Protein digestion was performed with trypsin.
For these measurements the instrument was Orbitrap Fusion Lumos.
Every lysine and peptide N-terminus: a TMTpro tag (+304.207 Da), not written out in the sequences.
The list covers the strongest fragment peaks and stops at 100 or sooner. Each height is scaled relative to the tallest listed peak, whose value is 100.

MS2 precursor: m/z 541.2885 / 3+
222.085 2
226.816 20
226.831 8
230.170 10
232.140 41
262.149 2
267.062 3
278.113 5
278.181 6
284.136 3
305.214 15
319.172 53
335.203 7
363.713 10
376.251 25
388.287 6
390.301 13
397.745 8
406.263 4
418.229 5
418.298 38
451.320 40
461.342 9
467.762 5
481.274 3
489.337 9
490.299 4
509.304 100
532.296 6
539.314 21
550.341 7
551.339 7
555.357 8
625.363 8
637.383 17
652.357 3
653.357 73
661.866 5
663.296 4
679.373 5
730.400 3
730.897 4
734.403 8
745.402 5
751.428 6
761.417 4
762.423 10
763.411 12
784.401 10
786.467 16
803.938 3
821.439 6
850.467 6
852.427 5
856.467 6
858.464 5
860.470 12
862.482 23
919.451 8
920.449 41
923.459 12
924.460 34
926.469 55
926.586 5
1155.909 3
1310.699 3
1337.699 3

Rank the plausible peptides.
AYNMSNGEK (prob. 99%)

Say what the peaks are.
305.214 (tag ion) | 376.251 (b1+) | 451.320 (y1+) | 539.314 (b2+) | 625.363 (a3+) | 637.383 (y3+) | 653.357 (b3+) | 734.403 (y4-NH3+) | 751.428 (y4+) | 784.401 (b4+) | 821.439 (y5-NH3+)

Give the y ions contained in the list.
y1, y3 and y4.

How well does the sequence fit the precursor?
Error in ppm: +0.6 (calculated m/z 541.2882).